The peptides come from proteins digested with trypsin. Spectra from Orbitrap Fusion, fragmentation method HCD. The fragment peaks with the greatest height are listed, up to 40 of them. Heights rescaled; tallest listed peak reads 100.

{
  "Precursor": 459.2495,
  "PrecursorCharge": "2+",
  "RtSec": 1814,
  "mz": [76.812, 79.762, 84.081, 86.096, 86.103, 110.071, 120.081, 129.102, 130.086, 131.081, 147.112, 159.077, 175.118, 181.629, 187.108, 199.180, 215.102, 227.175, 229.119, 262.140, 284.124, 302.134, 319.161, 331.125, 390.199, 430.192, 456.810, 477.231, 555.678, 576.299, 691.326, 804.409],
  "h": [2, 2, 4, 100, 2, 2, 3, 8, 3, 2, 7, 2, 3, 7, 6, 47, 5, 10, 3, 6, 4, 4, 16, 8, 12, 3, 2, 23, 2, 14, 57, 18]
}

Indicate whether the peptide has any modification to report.
Nope.

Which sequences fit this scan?
1. IIDVSAGDK	99%

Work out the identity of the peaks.
imm. K-NH3 84.081
imm. L/I 86.096
y1-H2O 129.102
y1-NH3 130.086
int SA-CO 131.081
y1 147.112
int SA 159.077
int VS 187.108
a2 199.180
int DV 215.102
b2 227.175
int ID 229.119
y2 262.140
y3-NH3 302.134
y3 319.161
int SAGD 331.125
y4 390.199
y5 477.231
y6 576.299
y7 691.326
y8 804.409

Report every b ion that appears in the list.
b2.